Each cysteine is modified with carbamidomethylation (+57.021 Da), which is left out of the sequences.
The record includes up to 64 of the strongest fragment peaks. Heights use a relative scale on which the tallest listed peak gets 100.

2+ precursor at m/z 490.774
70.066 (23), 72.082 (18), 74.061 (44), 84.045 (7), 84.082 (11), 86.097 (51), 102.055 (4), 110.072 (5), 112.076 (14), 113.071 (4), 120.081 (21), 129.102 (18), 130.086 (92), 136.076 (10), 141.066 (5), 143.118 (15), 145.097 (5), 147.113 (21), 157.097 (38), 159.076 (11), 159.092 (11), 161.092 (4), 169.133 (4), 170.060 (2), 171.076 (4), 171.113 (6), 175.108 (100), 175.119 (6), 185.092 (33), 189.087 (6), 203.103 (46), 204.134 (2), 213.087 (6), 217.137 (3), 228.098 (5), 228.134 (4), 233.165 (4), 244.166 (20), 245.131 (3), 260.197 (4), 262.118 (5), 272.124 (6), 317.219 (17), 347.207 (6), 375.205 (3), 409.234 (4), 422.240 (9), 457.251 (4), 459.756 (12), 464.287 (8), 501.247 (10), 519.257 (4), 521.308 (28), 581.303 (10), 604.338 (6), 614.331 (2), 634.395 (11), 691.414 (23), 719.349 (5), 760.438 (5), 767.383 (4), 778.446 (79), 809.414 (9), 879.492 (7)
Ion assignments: 74.06 a1, 84.08 imm K-NH3, 86.10 imm L/I, 120.08 imm F, 129.10 y1-H2O, 130.09 y1-NH3, 143.12 int. GL-CO, 147.11 y1, 161.09 int. TS-CO, 171.08 int. TS-H2O, 171.11 int. GL, 175.11 a2, 185.09 b2-H2O, 189.09 int. TS, 203.10 b2, 228.13 int. GLG, 260.20 y2, 262.12 int. GFG, 272.12 b3-H2O, 317.22 y3, 375.21 int. GLGF, 464.29 y4, 521.31 y5, 634.40 y6, 691.41 y7, 760.44 y8-H2O, 778.45 y8, 879.49 y9
Putative IDs: {"TTSGLGFGIK": "near certain"}
Mods: none
Calculated mass: 979.5338 Da
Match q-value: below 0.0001
Measured neutral mass: 979.533 Da
Order taken from the database: none

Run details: Sample species: Paracoccus denitrificans PD1222. Experimental condition: strain: PD1222; material: cells; time: mid-exponential phase; extract: SDS lysate, tryptic peptides (SP3). The proteins had been digested by trypsin. MS used: Q Exactive.